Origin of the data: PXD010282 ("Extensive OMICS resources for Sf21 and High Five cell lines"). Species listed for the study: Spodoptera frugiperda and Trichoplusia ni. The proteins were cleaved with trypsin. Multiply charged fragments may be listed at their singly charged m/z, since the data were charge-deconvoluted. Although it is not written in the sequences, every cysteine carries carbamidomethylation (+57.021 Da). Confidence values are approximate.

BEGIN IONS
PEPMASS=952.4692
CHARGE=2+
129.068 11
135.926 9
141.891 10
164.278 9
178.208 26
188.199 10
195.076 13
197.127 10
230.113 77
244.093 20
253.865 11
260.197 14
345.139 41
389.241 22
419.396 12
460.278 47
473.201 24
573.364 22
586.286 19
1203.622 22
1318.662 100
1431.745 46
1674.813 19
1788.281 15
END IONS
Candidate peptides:
1. TQDQIDEEQMLLAELK, 0.99
Monoisotopic mass: 1902.9245 Da | Matched intensity: 78% | Species: Trichoplusia ni | Order taken from the database: T1-Q2, E7-L11, L15-K16
Fragment assignments: 230.113 = b2, 244.093 = int(QD), 260.197 = y2, 345.139 = b3, 389.241 = y3, 460.278 = y4, 473.201 = b4, 573.364 = y5, 586.286 = b5, 1203.622 = y10, 1318.662 = y11, 1431.745 = y12, 1674.813 = y14